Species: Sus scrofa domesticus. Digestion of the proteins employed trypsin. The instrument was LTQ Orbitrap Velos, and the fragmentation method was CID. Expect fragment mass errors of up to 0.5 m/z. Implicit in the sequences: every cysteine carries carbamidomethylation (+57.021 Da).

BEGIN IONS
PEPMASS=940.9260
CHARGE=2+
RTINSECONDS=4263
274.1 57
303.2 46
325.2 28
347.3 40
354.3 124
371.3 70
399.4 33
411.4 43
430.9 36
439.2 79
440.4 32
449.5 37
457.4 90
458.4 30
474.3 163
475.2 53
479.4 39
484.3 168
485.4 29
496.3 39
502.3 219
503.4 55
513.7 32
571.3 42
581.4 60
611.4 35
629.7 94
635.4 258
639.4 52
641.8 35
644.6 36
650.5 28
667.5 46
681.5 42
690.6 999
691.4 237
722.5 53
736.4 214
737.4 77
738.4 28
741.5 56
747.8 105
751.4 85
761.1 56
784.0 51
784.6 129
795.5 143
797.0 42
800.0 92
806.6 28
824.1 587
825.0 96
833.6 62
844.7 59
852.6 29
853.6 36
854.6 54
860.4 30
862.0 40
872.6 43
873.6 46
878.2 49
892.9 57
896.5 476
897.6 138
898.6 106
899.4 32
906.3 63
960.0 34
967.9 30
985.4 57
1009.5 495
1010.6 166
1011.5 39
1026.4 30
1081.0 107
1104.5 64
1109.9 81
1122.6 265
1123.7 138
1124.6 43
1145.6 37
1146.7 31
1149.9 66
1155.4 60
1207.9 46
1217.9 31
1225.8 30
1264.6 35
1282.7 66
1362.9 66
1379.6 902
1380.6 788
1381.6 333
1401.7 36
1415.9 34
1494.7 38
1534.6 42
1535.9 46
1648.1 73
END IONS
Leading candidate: SFGPLPCILCTCQDGR (99%)
Elemental formula: C78H125N23O25S3 | Monoisotopic mass: 1879.8379 Da | Precursor error: -0.2 ppm | Explained intensity: 62% | Stretches of unproven order: S1-F2, P4-L5, C12-Q13, D14-R16
Ion assignments:
347.3 y3
371.3 b4-H2O
457.4 y4-H2O
474.3 a5
484.3 b5-H2O
502.3 b5
503.4 b5 13C
581.4 b6-H2O
635.4 y5
690.6 y11 2+
736.4 y6
737.4 y6 13C
741.5 b7-H2O
795.5 y13 2+
824.1 y14 2+
872.6 b8
896.5 y7
897.6 y7 13C
1009.5 y8
1010.6 y8 13C
1122.6 y9
1123.7 y9 13C
1145.6 b10
1146.7 b10 13C
1264.6 y10-H2O
1282.7 y10
1379.6 y11
1380.6 y11 13C